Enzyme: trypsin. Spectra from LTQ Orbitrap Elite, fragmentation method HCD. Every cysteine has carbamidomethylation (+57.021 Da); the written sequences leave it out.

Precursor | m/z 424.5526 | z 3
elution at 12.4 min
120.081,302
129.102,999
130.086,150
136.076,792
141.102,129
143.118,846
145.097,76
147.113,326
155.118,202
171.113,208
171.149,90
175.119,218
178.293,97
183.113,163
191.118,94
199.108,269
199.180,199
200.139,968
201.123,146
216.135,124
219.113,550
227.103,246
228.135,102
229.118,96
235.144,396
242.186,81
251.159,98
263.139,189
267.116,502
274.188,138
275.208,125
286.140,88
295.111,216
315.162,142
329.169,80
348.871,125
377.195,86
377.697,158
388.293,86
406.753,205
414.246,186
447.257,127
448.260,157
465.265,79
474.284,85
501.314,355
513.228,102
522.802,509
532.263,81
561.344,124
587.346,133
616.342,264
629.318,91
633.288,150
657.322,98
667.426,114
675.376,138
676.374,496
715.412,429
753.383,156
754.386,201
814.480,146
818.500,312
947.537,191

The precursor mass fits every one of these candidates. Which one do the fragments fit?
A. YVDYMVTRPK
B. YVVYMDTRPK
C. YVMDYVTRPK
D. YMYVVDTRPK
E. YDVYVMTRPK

Option D, YMYVVDTRPK.

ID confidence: high
Explained peaks: {"147.113": "y1", "501.314": "y4", "251.159": "y4++", "616.342": "y5", "715.412": "y6", "814.480": "y7", "295.111": "b2", "129.102": "y1-H2O", "130.086": "y1-NH3", "267.116": "a2", "136.076": "imm(Y)"}